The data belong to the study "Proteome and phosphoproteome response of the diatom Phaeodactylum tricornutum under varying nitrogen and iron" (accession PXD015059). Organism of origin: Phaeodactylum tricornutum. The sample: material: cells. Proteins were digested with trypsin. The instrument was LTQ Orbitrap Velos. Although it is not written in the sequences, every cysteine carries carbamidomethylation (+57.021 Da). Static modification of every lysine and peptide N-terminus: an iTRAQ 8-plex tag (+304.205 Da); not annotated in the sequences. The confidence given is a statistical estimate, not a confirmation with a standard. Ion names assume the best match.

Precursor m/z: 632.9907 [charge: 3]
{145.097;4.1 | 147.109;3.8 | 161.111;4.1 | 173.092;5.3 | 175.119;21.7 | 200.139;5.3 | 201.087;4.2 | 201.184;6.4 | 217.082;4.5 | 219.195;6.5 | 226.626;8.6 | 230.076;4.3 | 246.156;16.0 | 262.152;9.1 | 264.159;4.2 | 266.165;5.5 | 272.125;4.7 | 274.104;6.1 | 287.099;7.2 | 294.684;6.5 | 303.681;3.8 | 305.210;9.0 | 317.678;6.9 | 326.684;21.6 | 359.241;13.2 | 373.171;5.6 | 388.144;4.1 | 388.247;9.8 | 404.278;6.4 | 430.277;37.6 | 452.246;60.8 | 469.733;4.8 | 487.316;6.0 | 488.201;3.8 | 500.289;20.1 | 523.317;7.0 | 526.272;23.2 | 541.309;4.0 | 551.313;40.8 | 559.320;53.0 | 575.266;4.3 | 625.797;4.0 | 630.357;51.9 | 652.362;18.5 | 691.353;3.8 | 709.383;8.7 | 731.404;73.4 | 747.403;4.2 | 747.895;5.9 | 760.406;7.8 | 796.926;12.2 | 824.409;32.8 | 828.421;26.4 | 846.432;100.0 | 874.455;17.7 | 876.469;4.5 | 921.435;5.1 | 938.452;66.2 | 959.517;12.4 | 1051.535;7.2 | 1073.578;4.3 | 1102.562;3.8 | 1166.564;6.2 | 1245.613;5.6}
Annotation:
mz,ion
175.12,y_1
246.16,y_2
359.24,y_3
430.28,y_4
559.32,y_5
630.36,y_6
731.40,y_7
846.43,y_8
959.52,y_9
1245.61,y_12
452.25,b_1
551.31,b_2
652.36,b_3
709.38,b_4
824.41,b_5
938.45,b_6
1051.54,b_7
1166.56,b_8
541.31,y_5-H2O
828.42,y_8-H2O
487.32,b_2-CH4SO
874.46,b_6-CH4SO
921.44,b_6-NH3
1102.56,b_8-CH4SO
523.32,a_2
145.10,internal-TA-CO
173.09,internal-TA
201.09,internal-AE
217.08,internal-DT
230.08,internal-DN
272.13,internal-AEA
274.10,internal-TGD
287.10,internal-GDN
373.17,internal-VTGD
388.14,internal-TGDN
305.21,tag ion
Call: M(ox)VTGDNLDTAEAIAR 99%
Modifications: oxidation on M1
Monoisotopic mass: 1895.9565 Da
Mass error: -3.3 ppm
Share of listed intensity explained: 78%
Bonds covered: 14 of 14
Measured neutral mass: 1895.950 Da
Order taken from the database: none